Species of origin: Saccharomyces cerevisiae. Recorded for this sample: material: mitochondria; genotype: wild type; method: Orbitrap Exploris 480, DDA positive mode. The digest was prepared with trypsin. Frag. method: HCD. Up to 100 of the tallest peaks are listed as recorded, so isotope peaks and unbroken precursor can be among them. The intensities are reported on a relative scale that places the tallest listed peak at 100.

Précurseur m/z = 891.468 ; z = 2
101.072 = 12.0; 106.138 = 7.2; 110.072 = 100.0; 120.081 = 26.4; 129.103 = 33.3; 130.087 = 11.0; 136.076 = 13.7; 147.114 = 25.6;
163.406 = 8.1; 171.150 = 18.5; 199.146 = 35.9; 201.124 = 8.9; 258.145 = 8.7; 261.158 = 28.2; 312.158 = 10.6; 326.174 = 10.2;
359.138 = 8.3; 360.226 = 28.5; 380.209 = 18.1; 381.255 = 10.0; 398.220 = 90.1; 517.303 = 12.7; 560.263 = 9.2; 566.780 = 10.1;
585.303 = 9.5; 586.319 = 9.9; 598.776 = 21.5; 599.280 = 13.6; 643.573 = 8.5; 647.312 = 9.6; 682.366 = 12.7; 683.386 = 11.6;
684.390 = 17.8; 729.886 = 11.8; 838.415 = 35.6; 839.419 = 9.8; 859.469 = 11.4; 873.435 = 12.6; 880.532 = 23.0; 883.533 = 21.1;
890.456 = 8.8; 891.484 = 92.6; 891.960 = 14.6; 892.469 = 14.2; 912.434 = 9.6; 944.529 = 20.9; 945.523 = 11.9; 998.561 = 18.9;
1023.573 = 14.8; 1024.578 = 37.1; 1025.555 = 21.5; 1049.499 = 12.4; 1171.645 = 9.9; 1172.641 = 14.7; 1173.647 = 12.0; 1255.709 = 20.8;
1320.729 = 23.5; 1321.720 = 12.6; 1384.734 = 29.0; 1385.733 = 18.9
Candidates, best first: {"LFHPDLDPM[Oxidation]NIIVNK": "99%"}
Chemical formula: C81H128N20O23S; Intensity explained: 51%; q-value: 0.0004; Observed mass: 1780.921 Da
Annotation: 110.072: Imm-H; 120.081: Imm-F; 129.103: y1-H2O; 130.087: y1-NH3; 147.114: y1; 261.158: b2; 326.174: int. PDL; 359.138: int. PM[Oxidation]N; 360.226: y3; 380.209: b3-H2O; 398.220: b3; 598.776: b10++; 599.280: b10++ 13C; 838.415: b7; 839.419: b7 13C; 859.469: p-CH4SO++; 880.532: y8-CH4SO; 944.529: y8; 1172.641: y10; 1173.647: y10 13C; 1320.729: y12-CH4SO; 1384.734: y12; 1385.733: y12 13C